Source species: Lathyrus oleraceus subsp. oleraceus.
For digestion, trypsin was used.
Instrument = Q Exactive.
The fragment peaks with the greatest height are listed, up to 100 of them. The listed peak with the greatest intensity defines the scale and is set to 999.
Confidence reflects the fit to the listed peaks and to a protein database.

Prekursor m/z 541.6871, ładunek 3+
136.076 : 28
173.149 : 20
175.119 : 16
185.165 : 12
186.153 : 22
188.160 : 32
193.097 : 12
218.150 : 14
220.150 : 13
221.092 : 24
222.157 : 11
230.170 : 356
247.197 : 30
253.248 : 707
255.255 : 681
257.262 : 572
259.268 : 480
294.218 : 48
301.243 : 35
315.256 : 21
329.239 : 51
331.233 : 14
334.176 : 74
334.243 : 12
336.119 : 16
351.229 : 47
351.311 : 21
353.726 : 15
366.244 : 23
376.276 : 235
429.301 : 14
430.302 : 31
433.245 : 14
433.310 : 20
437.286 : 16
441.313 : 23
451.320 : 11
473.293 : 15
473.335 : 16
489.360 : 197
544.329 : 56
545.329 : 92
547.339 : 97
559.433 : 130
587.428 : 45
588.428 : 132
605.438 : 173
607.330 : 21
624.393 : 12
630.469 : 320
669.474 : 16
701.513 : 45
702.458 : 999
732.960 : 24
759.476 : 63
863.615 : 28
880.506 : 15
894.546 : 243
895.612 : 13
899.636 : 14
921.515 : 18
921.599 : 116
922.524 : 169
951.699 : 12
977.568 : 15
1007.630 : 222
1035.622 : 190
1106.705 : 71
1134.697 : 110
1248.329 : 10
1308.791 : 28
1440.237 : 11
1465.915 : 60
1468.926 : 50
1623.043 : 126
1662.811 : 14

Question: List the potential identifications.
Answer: (+229.16)-K(+229.16)N(+0.98)GYIVIK(+229.16) (99%)

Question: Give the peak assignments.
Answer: 376.276 y1, 489.360 y2, 588.428 y3, 701.513 y4, 921.599 y6, 587.428 b1, 294.218 b1²⁺, 702.458 b2, 759.476 b3, 1035.622 b5, 1134.697 b6, 624.393 b7²⁺, 559.433 a1, 1007.630 a5, 1106.705 a6, 1623.043 p, 334.176 internal GYI, 336.119 internal N(+0.98)GY, 433.245 internal GYIV, 136.076 Imm-Y, 230.170 whole tag

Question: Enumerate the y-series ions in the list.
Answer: y1, y2, y3, y4 and y6.

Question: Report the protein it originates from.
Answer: Eukaryotic translation initiation factor 5A (KIW84_040257, A0A9D4X4R1, Pisum sativum), residues 29 to 36; the same sequence is also encoded elsewhere (other genes: 1).